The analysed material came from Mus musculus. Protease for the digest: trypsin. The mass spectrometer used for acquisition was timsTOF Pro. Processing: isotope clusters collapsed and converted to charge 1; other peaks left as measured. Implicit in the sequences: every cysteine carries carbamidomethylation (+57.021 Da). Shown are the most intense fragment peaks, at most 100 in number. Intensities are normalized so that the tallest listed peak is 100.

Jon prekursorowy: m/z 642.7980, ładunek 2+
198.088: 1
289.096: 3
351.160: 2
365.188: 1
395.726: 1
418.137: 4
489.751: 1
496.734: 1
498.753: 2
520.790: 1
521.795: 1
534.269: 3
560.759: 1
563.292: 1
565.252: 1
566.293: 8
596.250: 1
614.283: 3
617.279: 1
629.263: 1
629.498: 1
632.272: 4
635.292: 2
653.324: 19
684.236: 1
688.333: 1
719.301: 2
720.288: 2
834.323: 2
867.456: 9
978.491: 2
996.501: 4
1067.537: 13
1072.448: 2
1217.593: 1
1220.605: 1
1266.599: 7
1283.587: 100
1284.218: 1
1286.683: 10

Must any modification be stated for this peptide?
Yes, the peptide carries hydroxyisobutyrylation on K5.

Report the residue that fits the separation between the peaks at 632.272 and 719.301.
Delta = 87.029; match: serine (S) (residue mass 87.032).

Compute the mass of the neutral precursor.
Taking the proton mass 1.00728 off the m/z and then multiplying by 2 gives 1283.581 Da.

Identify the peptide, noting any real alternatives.
1) GCAEK[hydroxyisobutyryl]SDYIR - 90%

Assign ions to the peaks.
653.32 (y(5)) | 1067.54 (y(8)) | 867.46 (y(6)) | 566.29 (y(4)) | 632.27 (b(5)) | 418.14 (b(4)) | 996.50 (y(7)) | 614.28 (y(9)++) | 534.27 (y(8)++) | 289.10 (b(3)) | 978.49 (y(7)-H2O) | 498.75 (y(7)++) | 719.30 (b(6)) | 834.32 (b(7)) | 489.75 (y(7)-H2O++)